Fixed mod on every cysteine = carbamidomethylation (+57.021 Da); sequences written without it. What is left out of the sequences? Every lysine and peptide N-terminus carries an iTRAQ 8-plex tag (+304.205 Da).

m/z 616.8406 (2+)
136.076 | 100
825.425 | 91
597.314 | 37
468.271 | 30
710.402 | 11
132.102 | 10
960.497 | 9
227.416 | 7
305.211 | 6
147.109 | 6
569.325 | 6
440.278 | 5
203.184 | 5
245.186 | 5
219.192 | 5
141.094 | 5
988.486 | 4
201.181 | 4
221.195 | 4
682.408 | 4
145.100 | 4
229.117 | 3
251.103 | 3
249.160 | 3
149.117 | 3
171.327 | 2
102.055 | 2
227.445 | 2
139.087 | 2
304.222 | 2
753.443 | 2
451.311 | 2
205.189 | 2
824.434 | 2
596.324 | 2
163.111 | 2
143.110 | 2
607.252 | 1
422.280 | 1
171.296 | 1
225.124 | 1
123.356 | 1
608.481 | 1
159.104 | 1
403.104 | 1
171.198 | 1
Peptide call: YELDYIL (confidence 0.98)
Modified residues: only the fixed ones; Elemental formula: C52[13C]7H89N10[15N]O17; Calculated monoisotopic mass: 1231.6643 Da; Precursor mass error: +1.9 ppm; Matched intensity: 80%
Annotation: 132.102: y(1); 245.186: y(2); 468.271: b(1); 597.314: b(2); 710.402: b(3); 825.425: b(4); 988.486: b(5); 440.278: a(1); 569.325: a(2); 682.408: a(3); 960.497: a(5); 229.117: internal LD; 102.055: imm. E; 136.076: imm. Y; 305.211: whole tag

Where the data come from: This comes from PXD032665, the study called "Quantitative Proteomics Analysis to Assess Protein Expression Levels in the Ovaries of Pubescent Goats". Material from Capra hircus was analysed. Conditions of this sample: strain: Anhui white goat; material: ovary; itraq mix: prepubertal and pubertal ovaries. Digestion enzyme: trypsin. The spectra were recorded on Q Exactive HF.